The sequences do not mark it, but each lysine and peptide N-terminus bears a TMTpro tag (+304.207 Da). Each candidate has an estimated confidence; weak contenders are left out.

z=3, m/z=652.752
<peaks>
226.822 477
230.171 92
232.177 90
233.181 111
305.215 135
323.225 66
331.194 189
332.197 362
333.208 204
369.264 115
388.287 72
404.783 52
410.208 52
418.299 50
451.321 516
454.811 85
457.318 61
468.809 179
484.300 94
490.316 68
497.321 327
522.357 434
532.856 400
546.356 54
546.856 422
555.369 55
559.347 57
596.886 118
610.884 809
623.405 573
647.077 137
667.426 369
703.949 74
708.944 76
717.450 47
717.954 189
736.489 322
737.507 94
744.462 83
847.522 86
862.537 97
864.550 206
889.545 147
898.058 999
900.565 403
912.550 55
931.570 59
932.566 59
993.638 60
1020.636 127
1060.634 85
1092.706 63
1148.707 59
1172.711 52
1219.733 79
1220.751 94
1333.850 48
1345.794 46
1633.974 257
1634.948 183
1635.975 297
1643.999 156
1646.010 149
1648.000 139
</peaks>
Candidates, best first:
1. KAQGVQLTAK	confident, 99%
Theoretical neutral mass: 1955.2349 Da
Bonds covered: 9 of 9
Order not shown by the fragments: none
Fragment annotation: 305.215 [tag ion], 369.264 [b1²⁺], 404.783 [b2²⁺], 451.321 [y1], 468.809 [b3²⁺], 497.321 [b4²⁺], 522.357 [y2], 546.856 [b5²⁺], 610.884 [b6²⁺], 623.405 [y3], 647.077 [parent-NH3³⁺], 667.426 [b7²⁺], 708.944 [b8-H2O²⁺], 717.954 [b8²⁺], 736.489 [y4], 737.507 [b1], 744.462 [b9-H2O²⁺], 847.522 [y5-NH3], 864.550 [y5], 993.638 [b4], 1020.636 [y7], 1092.706 [b5], 1148.707 [y8], 1219.733 [y9], 1220.751 [b6], 1333.850 [b7]

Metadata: Protein digestion was performed with trypsin. Spectra were acquired on Orbitrap Fusion Lumos.